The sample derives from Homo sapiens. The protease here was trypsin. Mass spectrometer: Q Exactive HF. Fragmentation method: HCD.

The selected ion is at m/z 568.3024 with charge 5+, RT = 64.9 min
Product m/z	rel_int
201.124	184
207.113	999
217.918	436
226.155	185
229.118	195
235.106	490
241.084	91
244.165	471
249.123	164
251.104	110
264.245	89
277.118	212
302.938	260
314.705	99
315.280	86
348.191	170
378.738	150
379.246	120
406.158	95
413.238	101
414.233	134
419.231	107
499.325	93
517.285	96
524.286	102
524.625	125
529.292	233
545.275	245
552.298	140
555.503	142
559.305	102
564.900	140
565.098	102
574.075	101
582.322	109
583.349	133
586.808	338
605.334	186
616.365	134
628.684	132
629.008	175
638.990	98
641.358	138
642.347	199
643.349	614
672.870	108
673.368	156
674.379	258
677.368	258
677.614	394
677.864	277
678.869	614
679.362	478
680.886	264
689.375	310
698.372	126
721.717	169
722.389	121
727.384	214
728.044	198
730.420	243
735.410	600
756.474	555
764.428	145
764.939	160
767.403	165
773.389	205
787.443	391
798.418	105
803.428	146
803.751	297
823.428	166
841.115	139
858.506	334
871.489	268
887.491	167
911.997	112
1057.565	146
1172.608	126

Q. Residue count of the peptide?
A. 23 residues.

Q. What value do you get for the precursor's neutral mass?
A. Take the m/z, subtract 1.00728, multiply what remains by 5, and you get 2836.476 Da.

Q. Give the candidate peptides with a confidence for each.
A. MGKIDIDYQKLHDAFFKWQTKPK [high, 99%]

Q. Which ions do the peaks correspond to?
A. 201.12: y(5)³⁺ | 207.11: b(4)-NH3²⁺ | 226.16: y(2)-H2O | 244.17: y(2) | 379.25: int KLH | 414.23: int GKID | 545.28: b(5) | 564.90: precursor-NH3⁵⁺ | 565.10: precursor-NH3⁵⁺ iso1 | 583.35: y(5)-H2O | 605.33: y(9)²⁺ | 689.38: y(11)-H2O²⁺ | 698.37: y(11)²⁺ | 727.38: y(17)³⁺ | 773.39: b(7) | 787.44: y(6) | 803.43: y(19)³⁺ | 841.12: y(20)³⁺ | 887.49: y(14)²⁺

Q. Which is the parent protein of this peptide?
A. Splicing factor 3B subunit 2 (SF3B2, Q13435), residues 561 to 583.